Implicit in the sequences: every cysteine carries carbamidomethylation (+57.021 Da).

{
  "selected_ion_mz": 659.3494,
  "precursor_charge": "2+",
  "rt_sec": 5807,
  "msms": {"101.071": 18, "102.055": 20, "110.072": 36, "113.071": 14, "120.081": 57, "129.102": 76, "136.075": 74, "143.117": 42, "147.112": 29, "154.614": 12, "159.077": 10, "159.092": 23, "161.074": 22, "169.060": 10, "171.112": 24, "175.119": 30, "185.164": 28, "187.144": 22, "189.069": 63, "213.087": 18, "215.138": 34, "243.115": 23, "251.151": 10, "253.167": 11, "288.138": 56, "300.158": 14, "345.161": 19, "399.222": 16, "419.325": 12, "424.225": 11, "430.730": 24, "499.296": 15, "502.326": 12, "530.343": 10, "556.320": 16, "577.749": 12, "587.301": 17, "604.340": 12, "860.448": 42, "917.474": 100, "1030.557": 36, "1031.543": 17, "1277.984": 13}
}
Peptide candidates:
#1 GMVIGPTCLLEK - 0.99
Formula: C57H100N14O17S2 | Calculated mass: 1316.6832 Da | Backbone bonds with an ion: 6 of 11 | Measured neutral mass: 1316.684 Da
Interpreted peaks: y8+ (917.474); y1-H2O+ (129.102); b2+ (189.069); b3+ (288.138); y7+ (860.448); y9+ (1030.557); y1+ (147.112); y7++ (430.730); a2+ (161.074); immonium E (102.055); y4+ (502.326)

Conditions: The biological material was derived from Bacillus atrophaeus ATCC 9372. Digested with trypsin. Measured on Q Exactive HF.